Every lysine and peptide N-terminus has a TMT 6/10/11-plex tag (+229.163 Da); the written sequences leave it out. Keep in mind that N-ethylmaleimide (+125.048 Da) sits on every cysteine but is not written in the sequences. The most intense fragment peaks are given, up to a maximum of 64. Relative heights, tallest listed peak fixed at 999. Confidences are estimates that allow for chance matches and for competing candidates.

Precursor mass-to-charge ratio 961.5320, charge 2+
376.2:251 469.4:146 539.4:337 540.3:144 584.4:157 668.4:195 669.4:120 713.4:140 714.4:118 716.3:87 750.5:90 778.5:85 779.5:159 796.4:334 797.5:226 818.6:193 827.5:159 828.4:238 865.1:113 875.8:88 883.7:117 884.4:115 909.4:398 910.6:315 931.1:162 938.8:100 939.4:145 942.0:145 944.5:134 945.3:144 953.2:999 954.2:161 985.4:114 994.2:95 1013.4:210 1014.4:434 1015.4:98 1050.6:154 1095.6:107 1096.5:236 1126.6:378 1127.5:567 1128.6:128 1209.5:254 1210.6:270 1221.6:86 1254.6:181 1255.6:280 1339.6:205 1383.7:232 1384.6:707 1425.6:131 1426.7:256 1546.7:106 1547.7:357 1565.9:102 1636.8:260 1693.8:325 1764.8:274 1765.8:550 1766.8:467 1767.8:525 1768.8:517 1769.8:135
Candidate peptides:
  GPLSENWIQEYK	0.99
Modified residues: only the fixed ones
Mass error: +7.5 ppm
Species: Mus musculus
Neutral mass: 1921.049 Da
Matched peaks:
376.2  y1
539.4  y2
668.4  y3
796.4  y4
909.4  y5
1095.6  y6
1209.5  y7
1425.6  y9
818.6  y11(2+)
584.4  b4
827.5  b6
1013.4  b7
1126.6  b8
1254.6  b9
1383.7  b10
1546.7  b11
778.5  y4-H2O
779.5  y4-NH3
469.4  a3
713.4  b5 or y9(2+)
540.3  y2 isotope

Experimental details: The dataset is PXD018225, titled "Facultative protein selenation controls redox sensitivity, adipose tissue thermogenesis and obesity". Organism: Mus musculus. The digestion used trypsin. Precursors were fragmented using CID; instrument: LTQ Orbitrap Velos. Fragment masses are of low resolution, good to about 0.5 m/z.